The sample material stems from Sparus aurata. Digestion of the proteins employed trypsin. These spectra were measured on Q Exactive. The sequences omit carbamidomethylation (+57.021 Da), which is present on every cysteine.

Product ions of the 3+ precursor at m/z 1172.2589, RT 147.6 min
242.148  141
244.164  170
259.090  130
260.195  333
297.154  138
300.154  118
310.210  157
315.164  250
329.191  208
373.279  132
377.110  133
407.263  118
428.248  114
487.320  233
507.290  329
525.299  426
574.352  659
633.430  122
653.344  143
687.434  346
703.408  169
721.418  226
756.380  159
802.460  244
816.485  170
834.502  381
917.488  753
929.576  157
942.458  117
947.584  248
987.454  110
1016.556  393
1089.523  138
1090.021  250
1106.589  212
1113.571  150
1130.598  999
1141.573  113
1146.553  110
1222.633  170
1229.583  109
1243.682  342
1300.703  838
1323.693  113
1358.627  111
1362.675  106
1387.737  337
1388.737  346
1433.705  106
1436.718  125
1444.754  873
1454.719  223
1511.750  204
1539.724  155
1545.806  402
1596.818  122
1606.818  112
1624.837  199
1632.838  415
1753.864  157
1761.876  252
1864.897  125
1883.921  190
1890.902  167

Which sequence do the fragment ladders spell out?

The precursor at m/z 1172.2589 with charge 3+ has a neutral mass of 3513.755 Da.

Reading the y ions from the C-terminus, with water plus a proton (19.018) as the start:
y2 260.195: +241.177 = a gap that could be K + L/I
y3 373.279: +113.084 = L/I
y4 487.320: +114.041 = N
y5 574.352: +87.032 = S
y6 687.434: +113.082 = L/I
y7 802.460: +115.026 = D
y8 917.488: +115.028 = D
y9 1016.556: +99.068 = V
y10 1130.598: +114.042 = N
y11 1243.682: +113.084 = L/I
y12 1300.703: +57.021 = G
y13 1387.737: +87.034 = S
y14 1444.754: +57.017 = G
y15 1545.806: +101.052 = T
y16 1632.838: +87.032 = S
y17 1761.876: +129.038 = E
y18 1890.902: +129.026 = E
Step from the final y ion to the whole peptide (MH+): 1623.86 = residues left unassigned

Series: b; read from: N-terminus; start: a proton (1.007):
b ion 315.164: +314.157 = a gap that could be K + W, or Q + W
b ion 525.299: +210.135 = a gap that could be L/I + P
b ion 721.418: +196.119 = a gap that could be P + V
b ion 834.502: +113.084 = L/I
b ion 947.584: +113.082 = L/I
b ion 1222.633: +275.049 = a gap that could be C(+57.02) + D
b ion 1323.693: +101.060 = T
b ion 1454.719: +131.026 = M
b ion 1511.750: +57.031 = G
b ion 1624.837: +113.087 = L/I
b ion 1753.864: +129.027 = E

Result: [314.157 Da][210.135 Da][196.119 Da]LL[275.049 Da]TMGLEESTGSGLNVDDLSNL[241.177 Da], incomplete where a mass is shown. L stands for leucine or isoleucine, which have the same mass.

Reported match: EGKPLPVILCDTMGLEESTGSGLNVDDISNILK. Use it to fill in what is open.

314.157 = EGK (calculated 314.159)
210.135 = PL (calculated 210.137)
196.119 = PV (calculated 196.121)
275.049 = C[Carbamidomethyl]D (calculated 275.058)
241.177 = LK (calculated 241.179)
The whole peptide comes to 3513.758 Da, against 3513.755 measured.

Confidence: very strong
Annotation: y2 at 260.195, y3 at 373.279, y4 at 487.320, y4 2+ at 244.164, y5 at 574.352, y6 at 687.434, y7 at 802.460, y8 at 917.488, y9 at 1016.556, y10 at 1130.598, y11 at 1243.682, y12 at 1300.703, y13 at 1387.737, y14 at 1444.754, y15 at 1545.806, y16 at 1632.838, y17 at 1761.876, y18 at 1890.902, b3 at 315.164, b5 at 525.299, b7 at 721.418, b8 at 834.502, b9 at 947.584, b11 at 1222.633, b12 at 1323.693, b13 at 1454.719, b14 at 1511.750, b14 2+ at 756.380, b15 at 1624.837, b16 at 1753.864, y10-NH3 at 1113.571, b3-H2O at 297.154, b5-H2O at 507.290, b7-H2O at 703.408, b8-H2O at 816.485, b9-H2O at 929.576, b12-H2O 2+ at 653.344, b13-H2O at 1436.718, b15-H2O at 1606.818, b17-H2O at 1864.897, int(EE) at 259.090, int(GLE) at 300.154, int(LPV) at 310.210, int(CDT) at 377.110, int(PLPV) at 407.263, int(ISNI) at 428.248, int(PLPVIL) at 633.430, y13 iso1 at 1388.737